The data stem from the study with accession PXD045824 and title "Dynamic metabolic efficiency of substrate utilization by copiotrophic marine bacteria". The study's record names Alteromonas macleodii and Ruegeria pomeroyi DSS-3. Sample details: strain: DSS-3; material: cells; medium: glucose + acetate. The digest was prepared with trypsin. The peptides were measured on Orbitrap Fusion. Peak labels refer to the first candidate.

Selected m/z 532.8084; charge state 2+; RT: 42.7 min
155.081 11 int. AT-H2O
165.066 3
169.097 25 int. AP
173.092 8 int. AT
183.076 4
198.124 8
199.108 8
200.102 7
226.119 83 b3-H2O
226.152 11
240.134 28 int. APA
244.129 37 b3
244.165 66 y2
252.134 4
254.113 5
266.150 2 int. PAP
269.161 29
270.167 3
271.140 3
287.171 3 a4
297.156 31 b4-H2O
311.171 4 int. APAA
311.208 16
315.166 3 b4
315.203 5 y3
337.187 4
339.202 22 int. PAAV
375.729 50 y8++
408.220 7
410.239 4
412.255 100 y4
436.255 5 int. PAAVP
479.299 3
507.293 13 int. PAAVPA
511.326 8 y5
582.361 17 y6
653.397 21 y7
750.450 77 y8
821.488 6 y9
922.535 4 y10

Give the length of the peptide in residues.
12 residues.

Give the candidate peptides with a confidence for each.
AATAPAAVPAPK, probability 99%

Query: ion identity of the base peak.
The ion at m/z 412.255 is y4, corresponding to the last 4 residues (PAPK), charge 1+.

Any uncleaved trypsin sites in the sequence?
No, none.

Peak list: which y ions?
y2, y3, y4, y5, y6, y7, y8, y9 and y10.